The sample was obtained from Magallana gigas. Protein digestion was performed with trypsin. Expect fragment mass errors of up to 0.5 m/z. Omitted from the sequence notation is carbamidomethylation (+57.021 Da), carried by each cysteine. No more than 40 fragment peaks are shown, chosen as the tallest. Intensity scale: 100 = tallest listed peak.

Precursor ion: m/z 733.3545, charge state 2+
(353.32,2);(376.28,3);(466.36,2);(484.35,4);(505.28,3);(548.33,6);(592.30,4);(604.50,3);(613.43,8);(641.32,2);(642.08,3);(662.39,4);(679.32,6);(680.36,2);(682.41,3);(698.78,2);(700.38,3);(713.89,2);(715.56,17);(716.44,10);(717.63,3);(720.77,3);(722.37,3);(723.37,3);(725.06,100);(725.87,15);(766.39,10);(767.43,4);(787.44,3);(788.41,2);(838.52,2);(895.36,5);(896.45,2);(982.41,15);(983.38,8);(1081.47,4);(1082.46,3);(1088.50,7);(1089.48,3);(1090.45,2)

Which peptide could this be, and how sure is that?
ALSLVSESSSESNR (0.90)

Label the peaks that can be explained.
376.28 → y3
466.36 → b5-H2O
484.35 → b5
505.28 → y4
592.30 → y5
662.39 → y6-NH3
679.32 → y6
680.36 → y6 iso1
682.41 → b7-H2O
700.38 → b7
766.39 → y7
767.43 → y7 iso1
787.44 → b8
788.41 → b8 iso1
895.36 → y8
896.45 → y8 iso1
982.41 → y9
983.38 → y9 iso1
1081.47 → y10
1082.46 → y10 iso1